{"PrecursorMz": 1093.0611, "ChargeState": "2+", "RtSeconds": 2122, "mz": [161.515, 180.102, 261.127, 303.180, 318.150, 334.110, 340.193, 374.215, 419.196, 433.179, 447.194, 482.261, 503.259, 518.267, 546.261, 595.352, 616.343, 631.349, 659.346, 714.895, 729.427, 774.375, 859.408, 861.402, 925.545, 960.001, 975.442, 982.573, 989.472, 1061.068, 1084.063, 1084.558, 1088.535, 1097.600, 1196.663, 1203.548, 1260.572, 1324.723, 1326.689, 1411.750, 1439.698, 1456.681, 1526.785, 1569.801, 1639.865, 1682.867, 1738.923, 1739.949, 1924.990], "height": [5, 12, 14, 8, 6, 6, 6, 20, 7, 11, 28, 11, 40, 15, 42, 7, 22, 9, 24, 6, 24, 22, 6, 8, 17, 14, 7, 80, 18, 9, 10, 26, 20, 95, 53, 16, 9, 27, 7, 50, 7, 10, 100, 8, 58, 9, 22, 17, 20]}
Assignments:
y3 303.180
y4 374.215
y5 503.259
y6 616.343
y7 729.427
y9 925.545
y10 982.573
y11 1097.600
y12 1196.663
y13 1324.723
y14 1411.750
y15 1526.785
y16 1639.865
y17 1738.923
y19 1924.990
b2 261.127
b3 318.150
b4 447.194
b5 546.261
b6 659.346
b7 774.375
b8 861.402
b9 989.472
b10 1088.535
b11 1203.548
b12 1260.572
b14 1456.681
b15 1569.801
b16 1682.867
b5-CH4SO 482.261
b14-NH3 1439.698
a4 419.196
a5 518.267
a6 631.349
p-CH4SO²⁺ 1061.068
p-H2O²⁺ 1084.063
p-NH3²⁺ 1084.558
internal M[+15.9949]GE 334.110
internal M[+15.9949]GEV 433.179
Interpretation: IM[+15.9949]GEVIDSQVDGPVLIEAGAR
Confidence: very strong
Mods: oxidation on M2
Monoisotopic mass: 2184.1096 Da
Intensity explained: 92%
Cleavages seen: 16 of 20
Species: Ferrimicrobium acidiphilum
Measured neutral mass: 2184.108 Da
Cleavage: one end was not made by the enzyme

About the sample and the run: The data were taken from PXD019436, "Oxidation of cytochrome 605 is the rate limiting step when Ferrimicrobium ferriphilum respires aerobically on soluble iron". The analysed material came from Ferrimicrobium acidiphilum DSM 19497. Conditions of this sample: strain: DSM 19497; material: cells. The digestion used trypsin. Mass spectrometer Orbitrap Fusion, fragmentation HCD.